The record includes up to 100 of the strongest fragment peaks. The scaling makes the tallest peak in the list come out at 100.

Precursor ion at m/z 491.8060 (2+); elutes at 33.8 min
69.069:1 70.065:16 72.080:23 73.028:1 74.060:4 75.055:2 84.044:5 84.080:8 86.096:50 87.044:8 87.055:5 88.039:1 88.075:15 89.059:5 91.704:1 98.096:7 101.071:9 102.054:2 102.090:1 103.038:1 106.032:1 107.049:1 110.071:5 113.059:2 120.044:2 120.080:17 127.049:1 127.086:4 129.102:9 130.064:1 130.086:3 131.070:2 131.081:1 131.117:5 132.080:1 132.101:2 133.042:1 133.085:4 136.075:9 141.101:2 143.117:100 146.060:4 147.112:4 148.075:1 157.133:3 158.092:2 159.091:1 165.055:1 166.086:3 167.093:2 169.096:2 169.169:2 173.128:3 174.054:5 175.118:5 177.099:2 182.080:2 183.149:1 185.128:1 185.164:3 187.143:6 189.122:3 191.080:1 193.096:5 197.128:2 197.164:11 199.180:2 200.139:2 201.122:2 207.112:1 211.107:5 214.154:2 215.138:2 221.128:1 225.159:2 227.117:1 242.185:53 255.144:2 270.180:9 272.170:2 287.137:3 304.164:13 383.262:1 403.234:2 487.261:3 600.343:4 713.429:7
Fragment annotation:
y1 175.118
y2 272.170
y4 487.261
y5 600.343
y6 713.429
b2 270.180
b3 383.262
y1-NH3 158.092
y2-NH3 255.144
a1 143.117
a2 242.185
immonium P 70.065
immonium V 72.080
immonium T 74.060
immonium L/I 86.096
immonium N 87.055
Peptide: [Carbamidomethyl]-LVLINTPR [outside chance]
Observed mass: 981.597 Da

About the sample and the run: Proteolytic enzyme: trypsin. Fragmented by HCD.